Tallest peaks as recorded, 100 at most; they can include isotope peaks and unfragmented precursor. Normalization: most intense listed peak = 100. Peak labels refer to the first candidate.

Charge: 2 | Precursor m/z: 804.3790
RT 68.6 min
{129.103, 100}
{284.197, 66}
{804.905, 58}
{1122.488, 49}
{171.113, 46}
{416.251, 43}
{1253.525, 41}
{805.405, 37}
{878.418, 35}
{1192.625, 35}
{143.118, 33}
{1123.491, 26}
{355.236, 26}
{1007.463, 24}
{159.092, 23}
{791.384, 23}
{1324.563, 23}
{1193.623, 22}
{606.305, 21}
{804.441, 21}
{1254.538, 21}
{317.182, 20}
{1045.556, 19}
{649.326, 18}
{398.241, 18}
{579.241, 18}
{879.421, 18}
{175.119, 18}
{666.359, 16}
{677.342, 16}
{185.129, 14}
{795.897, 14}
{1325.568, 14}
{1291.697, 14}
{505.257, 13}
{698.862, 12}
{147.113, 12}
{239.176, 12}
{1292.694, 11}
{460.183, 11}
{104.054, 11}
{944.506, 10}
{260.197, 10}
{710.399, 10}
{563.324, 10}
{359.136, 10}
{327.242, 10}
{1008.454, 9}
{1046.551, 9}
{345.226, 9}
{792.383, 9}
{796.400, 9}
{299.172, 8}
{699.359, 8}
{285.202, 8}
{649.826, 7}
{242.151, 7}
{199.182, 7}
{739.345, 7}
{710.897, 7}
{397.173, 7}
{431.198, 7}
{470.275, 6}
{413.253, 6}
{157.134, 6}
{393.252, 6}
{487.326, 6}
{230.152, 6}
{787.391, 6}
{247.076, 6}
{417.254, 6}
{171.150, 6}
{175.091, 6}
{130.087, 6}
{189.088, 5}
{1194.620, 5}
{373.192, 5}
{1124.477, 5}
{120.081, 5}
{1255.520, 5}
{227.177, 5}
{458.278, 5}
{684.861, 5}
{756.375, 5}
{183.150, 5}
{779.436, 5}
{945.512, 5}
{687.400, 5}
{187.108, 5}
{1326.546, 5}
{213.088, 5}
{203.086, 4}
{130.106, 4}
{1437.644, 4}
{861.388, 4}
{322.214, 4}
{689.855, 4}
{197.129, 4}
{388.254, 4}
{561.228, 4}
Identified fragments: y1 175.12; y3 345.23; y4 505.26; y5 606.31; y6 677.34; y7 791.38; y8 878.42; y9 1007.46; y10 1122.49; y11 1253.53; y12 1324.56; y13 1437.64; b2 171.11; b3 284.20; b4 355.24; y8-NH3 861.39; y8-NH3²⁺ 431.20; a2 143.12; a4 327.24; imm. M 104.05; b3 13C 285.20; y7 13C 792.38; y8 13C 879.42; y10 13C 1123.49; y11 13C 1254.54; y12 13C 1325.57
Ranked matches:
* GILAMDESNATC(cam)GLR (confidence 99%)
Modifications: carbamidomethylation on C12 | Monoisotopic mass: 1606.7443 Da | Precursor mass error: -0.5 ppm | Share of listed intensity explained: 40% | Backbone bonds with an ion: 12 of 14 | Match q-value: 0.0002 | Source protein: Fructose-bisphosphate aldolase (AXG93_4542s1060, A0A176W271) | Organism: Marchantia polymorpha | Order not fixed by the main ion series: G1-I2, G13-L14
Likely co-fragmented peptide: STKVFTEQAENLLK (2+, m/z 804.44): y1 147.11; b2 189.09; y2 260.20; b3 317.18; b4 416.25; y4 487.33; b5 563.32; y8 944.51; y9 1045.56; y10 1192.63; y11 1291.70

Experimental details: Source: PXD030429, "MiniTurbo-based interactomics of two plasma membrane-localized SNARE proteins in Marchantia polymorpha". Sample source (organism): Marchantia polymorpha. Streptavidin or Myc-Trap pulldown, on-bead trypsin digestion, stage-tip desalting; nanoLC C18 (EASY-nLC) coupled to Q Exactive (Plus), DDA Top10/Top15 HCD. Protein digestion was performed with trypsin. Mass spectrometer: Q Exactive. Fragmentation method: HCD.